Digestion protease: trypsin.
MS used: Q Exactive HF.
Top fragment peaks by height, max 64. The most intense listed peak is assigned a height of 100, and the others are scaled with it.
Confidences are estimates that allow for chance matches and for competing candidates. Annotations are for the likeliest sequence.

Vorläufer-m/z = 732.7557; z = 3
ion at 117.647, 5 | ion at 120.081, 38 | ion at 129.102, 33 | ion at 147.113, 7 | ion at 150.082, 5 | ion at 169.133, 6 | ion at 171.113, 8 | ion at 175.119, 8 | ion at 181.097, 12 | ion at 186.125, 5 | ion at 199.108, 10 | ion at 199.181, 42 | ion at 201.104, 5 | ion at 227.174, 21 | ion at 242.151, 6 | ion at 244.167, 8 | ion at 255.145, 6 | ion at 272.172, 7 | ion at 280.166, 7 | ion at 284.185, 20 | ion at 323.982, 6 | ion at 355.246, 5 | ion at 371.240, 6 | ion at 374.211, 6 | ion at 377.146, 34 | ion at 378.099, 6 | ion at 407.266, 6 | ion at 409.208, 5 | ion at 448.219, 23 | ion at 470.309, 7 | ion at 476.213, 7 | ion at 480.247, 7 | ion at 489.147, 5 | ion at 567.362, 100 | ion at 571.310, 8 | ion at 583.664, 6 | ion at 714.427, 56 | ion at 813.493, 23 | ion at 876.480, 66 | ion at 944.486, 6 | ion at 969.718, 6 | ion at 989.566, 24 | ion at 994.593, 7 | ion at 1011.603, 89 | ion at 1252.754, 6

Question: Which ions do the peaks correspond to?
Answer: {"175.119": "y1 +R", "272.172": "y2 +P", "371.240": "y3 +V", "186.125": "y3^2+", "470.309": "y4 +V", "567.362": "y5 +P", "284.185": "y5^2+", "714.427": "y6 +F", "813.493": "y7 +V", "1011.603": "y9 +PT", "1252.754": "y11 +LQ", "227.174": "b2 +LL", "374.211": "b3 +M[Oxidation]", "255.145": "y2-17", "199.181": "a2", "171.113": "PT-28 internal", "181.097": "PT-18 internal", "199.108": "PT internal", "242.151": "LQ internal", "378.099": "M[Oxidation]DD internal", "120.081": "imm. F"}

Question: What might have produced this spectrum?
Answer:
1. LLM[Oxidation]DDLKVLQPTVFPVVPR [very strong, 99%]

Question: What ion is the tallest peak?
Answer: Ion: y5. m/z: 567.362. Corresponds to the last 5 residues (PVVPR), charge 1+.

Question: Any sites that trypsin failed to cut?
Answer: 1 found, after K7.

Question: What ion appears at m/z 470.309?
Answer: The m/z 470.309 peak is y4, meaning the last 4 residues (VVPR), charge 1+.

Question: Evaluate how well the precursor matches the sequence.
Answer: The expected m/z is 732.7535, making the error +2.9 ppm.